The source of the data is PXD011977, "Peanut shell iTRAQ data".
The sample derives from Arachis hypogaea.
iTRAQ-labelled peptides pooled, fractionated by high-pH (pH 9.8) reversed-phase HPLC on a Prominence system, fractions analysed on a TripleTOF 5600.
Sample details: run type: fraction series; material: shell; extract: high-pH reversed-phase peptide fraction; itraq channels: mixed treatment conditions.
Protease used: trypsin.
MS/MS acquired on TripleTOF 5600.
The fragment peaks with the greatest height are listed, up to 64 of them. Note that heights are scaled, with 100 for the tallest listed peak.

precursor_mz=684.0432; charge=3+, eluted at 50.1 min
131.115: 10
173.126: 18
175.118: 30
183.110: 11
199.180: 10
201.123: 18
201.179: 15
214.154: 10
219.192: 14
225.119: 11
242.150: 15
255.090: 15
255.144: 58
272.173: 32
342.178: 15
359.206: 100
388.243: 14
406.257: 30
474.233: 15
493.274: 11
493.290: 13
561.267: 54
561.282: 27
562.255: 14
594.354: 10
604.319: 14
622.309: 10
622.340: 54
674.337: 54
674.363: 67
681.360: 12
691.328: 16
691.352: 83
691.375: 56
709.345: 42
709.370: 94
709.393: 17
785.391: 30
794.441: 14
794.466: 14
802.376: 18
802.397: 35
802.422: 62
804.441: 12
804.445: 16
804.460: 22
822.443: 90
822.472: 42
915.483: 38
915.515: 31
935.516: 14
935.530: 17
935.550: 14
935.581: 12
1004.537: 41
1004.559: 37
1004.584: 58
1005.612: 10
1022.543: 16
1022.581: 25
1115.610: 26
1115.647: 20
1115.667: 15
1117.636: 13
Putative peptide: [iTRAQ8plex]-TSESLLSLLQLSDSPR (0.99)
Modified residues: an iTRAQ 8-plex tag on the N-terminus | Theoretical neutral mass: 2049.1261 Da | Bonds covered: 15 of 15 | Protein match: (+)-neomenthol dehydrogenase (Ahy_A02g009446, A0A445EH43) | Position in protein: 388-403 | Precursor neutral mass: 2049.108 Da
Fragment annotation: y1 175.118; internal SL 201.123; internal LQ-CO 214.154; internal LQ 242.150; y2-NH3 255.144; y2 272.173; y3-NH3 342.178; y3 359.206; b1 406.257; y4 474.233; b2 493.290; y5 561.267; b3-H2O 604.319; b3 622.340; y6 674.337; b4-H2O 691.352; b4 709.370; y7-NH3 785.391; y7 802.397; b5-H2O 804.441; b5 822.443; y8 915.483; b6 935.530; b7-H2O 1004.559; b7 1022.581; y10 1115.610; b8-H2O 1117.636